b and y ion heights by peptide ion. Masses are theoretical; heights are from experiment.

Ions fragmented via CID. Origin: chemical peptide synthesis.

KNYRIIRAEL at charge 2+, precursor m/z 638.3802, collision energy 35
243.145	35	b2+
261.145	7	y2+
301.187	1	y5++
332.182	4	y3+
338.200	2	b5++
394.742	2	b6++
406.208	7	b3+
435.780	20	y7++
472.793	162	b7++
488.283	171	y4+
508.312	90	b8++
517.311	203	y8++
562.310	79	b4+
572.833	999	b9++
574.333	294	y9++
601.367	93	y5+
675.394	66	b5+
714.451	110	y6+
788.478	81	b6+
870.552	17	y7+
944.579	4	b7+
1015.616	30	b8+
1033.615	117	y8+
1144.659	8	b9+
1147.658	21	y9+

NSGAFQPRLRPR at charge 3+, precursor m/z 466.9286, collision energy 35
136.589	3	y2++
175.119	47	y1+
202.082	72	b2+
259.104	38	b3+
271.182	2	y4++
272.172	9	y2+
330.141	28	b4+
349.233	3	y5++
428.273	25	y3+
477.209	2	b5+
486.257	3	b9++
535.323	280	y8++
541.357	2	y4+
564.307	6	b10++
570.841	177	y9++
599.352	999	y10++
605.268	10	b6+
612.833	15	b11++
642.868	302	y11++
697.458	2	y5+
702.321	2	b7+
794.511	1	y6+
922.569	1	y7+

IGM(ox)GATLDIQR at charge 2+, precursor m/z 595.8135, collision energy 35
171.113	5	b2+
175.119	31	y1+
303.178	142	y2+
318.148	76	b3+
322.690	2	y5++
373.214	7	y6++
375.170	35	b4+
408.732	3	y7++
416.262	262	y3+
437.243	4	y8++
446.207	223	b5+
510.761	527	y9++
531.289	547	y4+
539.271	308	y10++
547.254	74	b6+
644.373	440	y5+
660.339	85	b7+
745.420	999	y6+
775.365	129	b8+
816.457	181	y7+
873.479	663	y8+
888.450	53	b9+
1016.508	68	b10+
1020.514	27	y9+
1077.536	75	y10+

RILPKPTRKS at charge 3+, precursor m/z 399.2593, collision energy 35
192.142	7	b3++
234.145	9	y2+
240.668	21	b4++
246.150	3	y4++
270.192	35	b2+
294.677	821	y5++
304.716	119	b5++
353.242	73	b6++
358.724	136	y6++
383.277	999	b3+
390.246	37	y3+
403.766	1	b7++
407.251	8	y7++
463.793	11	y8++
480.329	116	b4+
481.817	45	b8++
491.294	82	y4+
520.335	17	y9++
545.864	22	b9++
588.346	922	y5+
608.424	453	b5+
716.441	6	y6+
813.494	4	y7+
926.578	1	y8+